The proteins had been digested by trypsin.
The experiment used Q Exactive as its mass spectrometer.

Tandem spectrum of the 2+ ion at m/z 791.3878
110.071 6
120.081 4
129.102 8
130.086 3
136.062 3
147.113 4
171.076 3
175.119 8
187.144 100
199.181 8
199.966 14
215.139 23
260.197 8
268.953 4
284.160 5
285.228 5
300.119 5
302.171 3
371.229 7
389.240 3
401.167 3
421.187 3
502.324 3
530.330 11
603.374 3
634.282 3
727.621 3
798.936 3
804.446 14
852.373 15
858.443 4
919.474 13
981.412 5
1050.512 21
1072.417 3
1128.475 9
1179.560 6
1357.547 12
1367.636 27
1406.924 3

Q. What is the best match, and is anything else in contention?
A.
#1 TISTEMDSNTIEIK	99%

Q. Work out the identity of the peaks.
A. 147.113 -> y1, 260.197 -> y2, 389.240 -> y3, 502.324 -> y4, 603.374 -> y5, 804.446 -> y7, 919.474 -> y8, 1050.512 -> y9, 1179.560 -> y10, 1367.636 -> y12, 215.139 -> b2, 302.171 -> b3, 129.102 -> y1-H2O, 130.086 -> y1-NH3, 371.229 -> y3-H2O, 284.160 -> b3-H2O, 187.144 -> a2

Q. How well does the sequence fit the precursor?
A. Expected m/z 791.3875; deviation +0.4 ppm.